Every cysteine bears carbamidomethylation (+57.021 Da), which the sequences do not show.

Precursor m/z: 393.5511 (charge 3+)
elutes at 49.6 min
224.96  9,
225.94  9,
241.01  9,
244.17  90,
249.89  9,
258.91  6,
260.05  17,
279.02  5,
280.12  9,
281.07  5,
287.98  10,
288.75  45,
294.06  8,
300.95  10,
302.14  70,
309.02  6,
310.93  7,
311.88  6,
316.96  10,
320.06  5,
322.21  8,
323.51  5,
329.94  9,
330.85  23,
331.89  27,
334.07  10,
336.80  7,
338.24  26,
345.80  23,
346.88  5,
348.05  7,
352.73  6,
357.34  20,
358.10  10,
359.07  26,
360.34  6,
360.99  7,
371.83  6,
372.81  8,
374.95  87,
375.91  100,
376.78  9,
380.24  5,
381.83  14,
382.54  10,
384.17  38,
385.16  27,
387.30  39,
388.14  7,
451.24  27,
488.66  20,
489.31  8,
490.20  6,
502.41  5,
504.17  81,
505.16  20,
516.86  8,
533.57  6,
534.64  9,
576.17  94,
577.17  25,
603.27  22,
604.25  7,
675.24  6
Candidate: KDLFVSNDLK
Conf.: 99%
Formula: C53H87N13O17
Calculated monoisotopic mass: 1177.6343 Da
Precursor error: -2.4 ppm
Matched intensity: 52%
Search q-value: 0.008
Protein: Uncharacterized protein (A0A220K8M7)
Protein positions: 119-128
Precursor neutral mass: 1177.631 Da
Order taken from the database: K1-D2, L3-F4, L9-K10
Annotation: 244.17 (b2); 260.05 (y2); 288.75 (y5^2); 302.14 (b5^2); 338.24 (y6^2); 345.80 (b6^2); 374.95 (y3); 451.24 (b8-H2O^2); 489.31 (y4); 504.17 (b4); 505.16 (b4+i); 516.86 (b9^2 or y9-H2O^2); 576.17 (y5); 577.17 (y5+i); 603.27 (b5); 604.25 (b5+i); 675.24 (y6)

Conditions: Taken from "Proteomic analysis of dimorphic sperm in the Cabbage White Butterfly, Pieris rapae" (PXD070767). The sample under study is from Pieris rapae rapae. The study characterizes the sperm proteome of the Cabbage White butterfly, comparing fertilizing eupyrene sperm with anucleate apyrene sperm. Sperm morphs were separated by panning from wild-caught adult males, pooled three males per biological replicate (six per morph), and analyzed label-free with technical replicates. The sample: health: wild-caught adult male. Digestion was done with trypsin. Instrument used: Orbitrap Fusion Lumos. Fragmentation used: CID. Low-resolution MS/MS; allow 0.5 m/z on fragment masses.